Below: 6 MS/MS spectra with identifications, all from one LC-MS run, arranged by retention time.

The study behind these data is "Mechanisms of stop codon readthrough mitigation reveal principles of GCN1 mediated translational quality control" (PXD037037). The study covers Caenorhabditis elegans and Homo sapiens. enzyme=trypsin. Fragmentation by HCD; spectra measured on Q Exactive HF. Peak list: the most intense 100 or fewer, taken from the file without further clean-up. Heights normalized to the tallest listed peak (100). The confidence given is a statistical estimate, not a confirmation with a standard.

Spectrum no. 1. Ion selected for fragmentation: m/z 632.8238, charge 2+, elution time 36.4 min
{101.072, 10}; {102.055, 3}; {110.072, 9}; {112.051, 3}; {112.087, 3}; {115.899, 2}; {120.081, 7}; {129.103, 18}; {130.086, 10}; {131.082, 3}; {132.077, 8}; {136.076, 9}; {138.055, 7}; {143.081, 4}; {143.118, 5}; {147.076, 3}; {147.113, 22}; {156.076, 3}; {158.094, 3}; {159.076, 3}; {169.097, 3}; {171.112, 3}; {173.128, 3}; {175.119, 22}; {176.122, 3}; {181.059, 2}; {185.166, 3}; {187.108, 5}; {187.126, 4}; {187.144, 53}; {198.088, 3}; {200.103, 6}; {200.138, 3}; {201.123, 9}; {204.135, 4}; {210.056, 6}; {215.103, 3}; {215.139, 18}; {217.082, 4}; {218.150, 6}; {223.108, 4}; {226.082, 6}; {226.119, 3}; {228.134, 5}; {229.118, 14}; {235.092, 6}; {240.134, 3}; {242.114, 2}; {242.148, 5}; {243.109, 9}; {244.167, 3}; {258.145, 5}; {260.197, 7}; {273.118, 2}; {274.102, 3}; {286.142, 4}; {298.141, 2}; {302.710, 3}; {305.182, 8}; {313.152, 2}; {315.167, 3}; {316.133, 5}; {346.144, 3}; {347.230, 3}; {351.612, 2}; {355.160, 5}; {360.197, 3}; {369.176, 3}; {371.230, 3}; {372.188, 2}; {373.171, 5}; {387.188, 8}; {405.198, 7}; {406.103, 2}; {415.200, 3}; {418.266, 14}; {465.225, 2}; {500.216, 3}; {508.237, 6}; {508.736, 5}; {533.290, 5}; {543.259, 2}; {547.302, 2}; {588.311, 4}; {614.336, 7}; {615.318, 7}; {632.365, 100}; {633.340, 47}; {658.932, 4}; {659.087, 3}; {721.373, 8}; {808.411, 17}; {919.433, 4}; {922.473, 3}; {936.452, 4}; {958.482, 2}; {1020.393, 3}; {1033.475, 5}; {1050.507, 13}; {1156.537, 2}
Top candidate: TLNQSSTDLSAK (99%)
Modifications: none
Calculated mass: 1263.6307 Da
Precursor neutral mass: 1263.633 Da
Assignments:
147.113: y1
218.150: y2
305.182: y3
418.266: y4
533.290: y5
721.373: y7
808.411: y8
1050.507: y10
215.139: b2
129.103: y1-H2O
130.086: y1-NH3
200.138: y2-H2O
201.123: y2-NH3
919.433: y9-NH3
1033.475: y10-NH3
187.144: a2
387.188: int. DLSA
101.072: imm(Q)

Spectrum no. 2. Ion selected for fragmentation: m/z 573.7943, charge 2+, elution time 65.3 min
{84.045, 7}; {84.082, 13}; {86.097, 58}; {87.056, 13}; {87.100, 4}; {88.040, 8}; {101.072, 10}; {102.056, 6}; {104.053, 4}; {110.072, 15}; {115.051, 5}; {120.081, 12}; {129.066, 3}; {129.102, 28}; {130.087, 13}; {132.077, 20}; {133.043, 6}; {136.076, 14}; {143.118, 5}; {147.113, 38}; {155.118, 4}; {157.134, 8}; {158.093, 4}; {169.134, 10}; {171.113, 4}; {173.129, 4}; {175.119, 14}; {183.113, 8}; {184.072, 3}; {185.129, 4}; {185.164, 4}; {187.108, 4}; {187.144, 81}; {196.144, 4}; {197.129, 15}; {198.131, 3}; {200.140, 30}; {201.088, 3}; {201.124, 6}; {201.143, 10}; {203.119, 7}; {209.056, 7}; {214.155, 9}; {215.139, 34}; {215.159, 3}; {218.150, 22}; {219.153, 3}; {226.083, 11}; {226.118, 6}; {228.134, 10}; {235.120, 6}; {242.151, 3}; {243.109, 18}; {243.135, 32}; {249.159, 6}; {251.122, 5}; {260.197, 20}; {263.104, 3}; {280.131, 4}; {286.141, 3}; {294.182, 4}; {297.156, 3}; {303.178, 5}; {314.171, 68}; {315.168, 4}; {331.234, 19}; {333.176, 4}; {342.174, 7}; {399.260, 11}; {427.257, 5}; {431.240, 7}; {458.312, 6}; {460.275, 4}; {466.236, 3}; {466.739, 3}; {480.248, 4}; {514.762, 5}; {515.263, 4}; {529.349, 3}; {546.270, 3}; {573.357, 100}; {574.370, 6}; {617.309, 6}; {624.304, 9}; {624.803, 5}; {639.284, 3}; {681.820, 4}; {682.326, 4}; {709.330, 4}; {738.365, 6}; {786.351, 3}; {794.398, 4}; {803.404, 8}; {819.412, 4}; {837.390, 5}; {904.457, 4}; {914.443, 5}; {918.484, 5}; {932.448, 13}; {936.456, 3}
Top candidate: TIESVADHFK (99%)
Modifications: none
Calculated mass: 1145.5717 Da
Precursor neutral mass: 1145.574 Da
Assignments:
147.113: y1
294.182: y2
431.240: y3
546.270: y4
617.309: y5
803.404: y7
932.448: y8
215.139: b2
129.102: y1-H2O
130.087: y1-NH3
914.443: y8-H2O
514.762: y9-NH3^2+
197.129: b2-H2O
187.144: a2
286.141: int. VAD
84.045: imm(E-H2O)
84.082: imm(K-NH3)
86.097: imm(L/I)
88.040: imm(D)
102.056: imm(E)
110.072: imm(H)
120.081: imm(F)
87.100: imm(L/I) isotope
198.131: b2-H2O isotope
515.263: y9-NH3^2+ isotope

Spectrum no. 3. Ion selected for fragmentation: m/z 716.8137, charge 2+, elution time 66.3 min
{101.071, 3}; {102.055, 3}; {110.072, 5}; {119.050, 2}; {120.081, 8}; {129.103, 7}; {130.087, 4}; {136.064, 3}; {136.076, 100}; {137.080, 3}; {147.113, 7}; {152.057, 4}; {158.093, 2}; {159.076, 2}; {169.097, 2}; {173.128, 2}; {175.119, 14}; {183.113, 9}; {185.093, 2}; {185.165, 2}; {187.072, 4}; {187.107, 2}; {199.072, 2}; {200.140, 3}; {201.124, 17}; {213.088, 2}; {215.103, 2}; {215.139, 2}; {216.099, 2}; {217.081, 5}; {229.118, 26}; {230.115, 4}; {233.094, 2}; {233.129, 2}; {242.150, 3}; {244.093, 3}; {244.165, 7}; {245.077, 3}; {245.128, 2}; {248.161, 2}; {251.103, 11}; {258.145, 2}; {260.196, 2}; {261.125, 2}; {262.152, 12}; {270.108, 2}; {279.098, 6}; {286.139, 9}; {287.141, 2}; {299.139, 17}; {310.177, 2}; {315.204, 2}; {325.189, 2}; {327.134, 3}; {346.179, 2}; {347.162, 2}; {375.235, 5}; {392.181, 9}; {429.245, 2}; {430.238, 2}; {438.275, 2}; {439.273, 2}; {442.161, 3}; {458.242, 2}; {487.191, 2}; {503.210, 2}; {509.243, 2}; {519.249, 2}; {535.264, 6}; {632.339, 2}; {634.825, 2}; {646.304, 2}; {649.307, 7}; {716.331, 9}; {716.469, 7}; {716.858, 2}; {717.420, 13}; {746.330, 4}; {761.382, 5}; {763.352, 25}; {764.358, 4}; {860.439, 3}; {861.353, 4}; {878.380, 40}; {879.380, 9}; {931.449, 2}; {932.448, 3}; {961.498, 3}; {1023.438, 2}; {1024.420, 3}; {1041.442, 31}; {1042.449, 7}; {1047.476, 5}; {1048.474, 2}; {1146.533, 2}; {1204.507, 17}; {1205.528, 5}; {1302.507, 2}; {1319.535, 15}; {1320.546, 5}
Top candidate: IDYYDNNC[Carbamidomethyl]LSR (99%)
Modifications: carbamidomethylation on C8
Calculated mass: 1431.6089 Da
Precursor neutral mass: 1431.613 Da
Assignments:
175.119: y1
262.152: y2
375.235: y3
535.264: y4
649.307: y5
763.352: y6
878.380: y7
1041.442: y8
1204.507: y9
1319.535: y10
229.118: b2
392.181: b3
158.093: y1-NH3
245.128: y2-NH3
746.330: y6-NH3
861.353: y7-NH3
1023.438: y8-H2O
1024.420: y8-NH3
1302.507: y10-NH3
201.124: a2
251.103: int. DY-CO
279.098: int. DY
299.139: int. YY-CO
327.134: int. YY
442.161: int. DYY
136.076: imm(Y)
137.080: imm(Y) isotope
764.358: y6 isotope
879.380: y7 isotope
1042.449: y8 isotope
1320.546: y10 isotope
Likely also present: LDDETVELSQER [z=2] - y4 519.249, y5 632.339, y6 761.382, y8 961.498

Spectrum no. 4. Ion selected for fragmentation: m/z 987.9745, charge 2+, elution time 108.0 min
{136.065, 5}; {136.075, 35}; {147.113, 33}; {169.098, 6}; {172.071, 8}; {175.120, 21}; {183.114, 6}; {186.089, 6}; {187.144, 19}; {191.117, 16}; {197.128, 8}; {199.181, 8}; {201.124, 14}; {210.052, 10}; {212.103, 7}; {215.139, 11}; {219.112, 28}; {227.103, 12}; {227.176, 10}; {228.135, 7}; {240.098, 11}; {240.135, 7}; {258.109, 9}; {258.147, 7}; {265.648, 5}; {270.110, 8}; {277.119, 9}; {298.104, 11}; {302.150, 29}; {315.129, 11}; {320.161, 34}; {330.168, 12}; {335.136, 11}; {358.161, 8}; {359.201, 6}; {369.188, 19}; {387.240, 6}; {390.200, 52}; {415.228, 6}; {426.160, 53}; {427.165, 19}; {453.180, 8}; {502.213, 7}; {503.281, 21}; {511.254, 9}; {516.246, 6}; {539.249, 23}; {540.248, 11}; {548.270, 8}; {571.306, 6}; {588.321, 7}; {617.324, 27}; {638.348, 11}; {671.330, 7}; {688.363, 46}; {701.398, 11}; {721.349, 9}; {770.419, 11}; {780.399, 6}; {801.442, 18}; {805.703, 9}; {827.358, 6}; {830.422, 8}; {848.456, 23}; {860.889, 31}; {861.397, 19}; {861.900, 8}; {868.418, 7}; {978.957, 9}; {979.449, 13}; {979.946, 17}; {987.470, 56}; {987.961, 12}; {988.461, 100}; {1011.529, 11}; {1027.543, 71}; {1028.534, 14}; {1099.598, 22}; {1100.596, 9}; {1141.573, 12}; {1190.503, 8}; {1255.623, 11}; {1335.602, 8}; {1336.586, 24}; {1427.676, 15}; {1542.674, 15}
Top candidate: FATLDGDNNPEIANIGGEK (99%)
Modifications: none
Calculated mass: 1973.9330 Da
Precursor neutral mass: 1973.934 Da
Assignments:
147.113: y1
390.200: y4
503.281: y5
617.324: y6
688.363: y7
801.442: y8
1027.543: y10
1141.573: y11
1255.623: y12
1427.676: y14
219.112: b2
320.161: b3
548.270: b5
258.147: y2-H2O
671.330: y7-NH3
302.150: b3-H2O
415.228: b4-H2O
191.117: a2
978.957: precursor-H2O^2+
979.449: precursor-NH3^2+
186.089: int. AN
187.144: int. TL-CO
197.128: int. TL-H2O
212.103: int. NP
215.139: int. TL
227.103: int. PE
228.135: int. NI
638.348: int. PEIANI
979.946: precursor-NH3^2+ isotope

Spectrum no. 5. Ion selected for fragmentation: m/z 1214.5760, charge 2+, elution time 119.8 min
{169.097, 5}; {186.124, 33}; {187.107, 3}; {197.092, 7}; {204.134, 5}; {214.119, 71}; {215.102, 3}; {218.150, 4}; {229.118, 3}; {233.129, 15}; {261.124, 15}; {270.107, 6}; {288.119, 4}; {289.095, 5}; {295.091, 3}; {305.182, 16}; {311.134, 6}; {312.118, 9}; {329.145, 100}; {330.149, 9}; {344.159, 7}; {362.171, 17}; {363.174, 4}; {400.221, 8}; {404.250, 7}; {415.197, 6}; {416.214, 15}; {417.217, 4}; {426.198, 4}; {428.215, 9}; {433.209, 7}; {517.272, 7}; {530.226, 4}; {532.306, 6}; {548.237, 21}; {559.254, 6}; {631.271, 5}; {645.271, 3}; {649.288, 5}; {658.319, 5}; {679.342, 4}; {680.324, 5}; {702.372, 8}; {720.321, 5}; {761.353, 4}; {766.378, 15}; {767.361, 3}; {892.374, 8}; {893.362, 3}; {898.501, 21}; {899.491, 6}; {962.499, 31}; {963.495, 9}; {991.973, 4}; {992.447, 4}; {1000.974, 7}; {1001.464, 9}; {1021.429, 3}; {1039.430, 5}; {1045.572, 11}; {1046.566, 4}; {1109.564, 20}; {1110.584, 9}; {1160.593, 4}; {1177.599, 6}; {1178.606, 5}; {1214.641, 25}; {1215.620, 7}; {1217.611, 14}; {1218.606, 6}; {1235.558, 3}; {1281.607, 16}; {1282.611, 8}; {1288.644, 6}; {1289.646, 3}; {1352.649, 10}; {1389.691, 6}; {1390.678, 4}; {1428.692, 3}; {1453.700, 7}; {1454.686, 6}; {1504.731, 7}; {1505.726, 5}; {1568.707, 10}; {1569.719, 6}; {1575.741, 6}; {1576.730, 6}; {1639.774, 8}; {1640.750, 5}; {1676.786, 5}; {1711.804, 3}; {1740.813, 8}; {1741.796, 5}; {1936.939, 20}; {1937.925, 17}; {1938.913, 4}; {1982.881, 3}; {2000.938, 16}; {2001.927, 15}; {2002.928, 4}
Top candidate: NVDVPYTADTAGDFPVSM[Oxidation]QVSAK (99%)
Modifications: oxidation on M18
Calculated mass: 2427.1264 Da
Precursor neutral mass: 2427.137 Da
Assignments:
218.150: y2
305.182: y3
404.250: y4
532.306: y5
679.342: y6
766.378: y7
962.499: y9
1109.564: y10
1281.607: y12
1352.649: y13
1453.700: y14
1639.774: y16
1740.813: y17
2000.938: y19
1000.974: y19^2+
214.119: b2
329.145: b3
428.215: b4
898.501: y9-CH4SO
1045.572: y10-CH4SO
1160.593: y11-CH4SO
1217.611: y12-CH4SO
1504.731: y15-CH4SO
1936.939: y19-CH4SO
991.973: y19-H2O^2+
992.447: y19-NH3^2+
197.092: b2-NH3
311.134: b3-H2O
312.118: b3-NH3
186.124: a2
400.221: a4
169.097: int. VS-H2O
187.107: int. VS
215.102: int. VD
233.129: int. PY-CO
261.124: int. PY
270.107: int. TAD-H2O
288.119: int. TAD
344.159: int. PYT-H2O
362.171: int. PYT
433.209: int. PYTA
548.237: int. PYTAD
559.254: int. PVSM[Oxidation]Q
658.319: int. PVSM[Oxidation]QV
330.149: b3 isotope
363.174: int. PYT isotope
963.495: y9 isotope
1046.566: y10-CH4SO isotope
1218.606: y12-CH4SO isotope
1282.611: y12 isotope
1505.726: y15-CH4SO isotope
2001.927: y19 isotope
2002.928: y19 2nd isotope

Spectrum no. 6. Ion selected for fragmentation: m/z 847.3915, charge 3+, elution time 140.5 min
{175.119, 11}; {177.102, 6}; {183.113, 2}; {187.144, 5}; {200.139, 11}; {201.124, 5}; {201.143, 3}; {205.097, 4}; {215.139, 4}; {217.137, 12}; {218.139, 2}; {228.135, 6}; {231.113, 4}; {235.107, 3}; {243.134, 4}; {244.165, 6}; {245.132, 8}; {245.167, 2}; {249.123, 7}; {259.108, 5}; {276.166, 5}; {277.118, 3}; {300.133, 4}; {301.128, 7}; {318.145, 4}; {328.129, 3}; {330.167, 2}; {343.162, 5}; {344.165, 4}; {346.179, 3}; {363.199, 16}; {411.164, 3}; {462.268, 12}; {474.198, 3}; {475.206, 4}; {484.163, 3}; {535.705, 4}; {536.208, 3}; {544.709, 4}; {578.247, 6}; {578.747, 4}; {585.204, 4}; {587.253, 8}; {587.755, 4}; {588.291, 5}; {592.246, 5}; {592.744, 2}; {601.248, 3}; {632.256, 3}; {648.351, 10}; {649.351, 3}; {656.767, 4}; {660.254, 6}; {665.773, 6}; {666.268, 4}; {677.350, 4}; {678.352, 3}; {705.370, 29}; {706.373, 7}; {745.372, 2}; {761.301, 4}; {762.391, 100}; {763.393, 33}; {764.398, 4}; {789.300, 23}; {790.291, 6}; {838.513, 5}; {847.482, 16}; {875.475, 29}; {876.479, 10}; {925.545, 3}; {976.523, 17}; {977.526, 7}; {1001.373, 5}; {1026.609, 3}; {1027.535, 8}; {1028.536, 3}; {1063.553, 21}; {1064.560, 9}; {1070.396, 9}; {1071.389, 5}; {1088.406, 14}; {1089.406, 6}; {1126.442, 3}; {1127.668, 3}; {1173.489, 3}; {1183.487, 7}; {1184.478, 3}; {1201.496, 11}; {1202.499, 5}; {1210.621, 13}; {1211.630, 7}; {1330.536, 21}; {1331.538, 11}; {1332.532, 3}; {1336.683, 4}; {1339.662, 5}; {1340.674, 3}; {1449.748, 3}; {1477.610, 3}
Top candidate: GFTC[Carbamidomethyl]GHEPDSIEFSTLGGWVSTR (99%)
Modifications: carbamidomethylation on C4
Calculated mass: 2539.1438 Da
Precursor neutral mass: 2539.153 Da
Assignments:
175.119: y1
276.166: y2
363.199: y3
462.268: y4
648.351: y5
705.370: y6
762.391: y7
875.475: y8
976.523: y9
1063.553: y10
1210.621: y11
1339.662: y12
205.097: b2
660.254: b6
789.300: b7
1001.373: b9
1088.406: b10
544.709: b10^2+
1201.496: b11
601.248: b11^2+
1330.536: b12
665.773: b12^2+
1477.610: b13
1070.396: b10-H2O
535.705: b10-H2O^2+
1183.487: b11-H2O
592.246: b11-H2O^2+
656.767: b12-H2O^2+
177.102: a2
761.301: a7
183.113: int. SI-H2O
187.144: int. TL-CO
201.124: int. SI
215.139: int. TL
228.135: int. LGG
231.113: int. FT-H2O
235.107: int. FS
243.134: int. IE
249.123: int. FT
259.108: int. EF-H2O
277.118: int. EF
301.128: int. GGW
330.167: int. SIE
484.163: int. C[Carbamidomethyl]GHE
536.208: b10-H2O^2+ isotope
592.744: b11-H2O^2+ isotope
649.351: y5 isotope
706.373: y6 isotope
763.393: y7 isotope
764.398: y7 2nd isotope
876.479: y8 isotope
977.526: y9 isotope
1064.560: y10 isotope
1089.406: b10 isotope
1202.499: b11 isotope
1211.630: y11 isotope
1331.538: b12 isotope
1332.532: b12 2nd isotope
1340.674: y12 isotope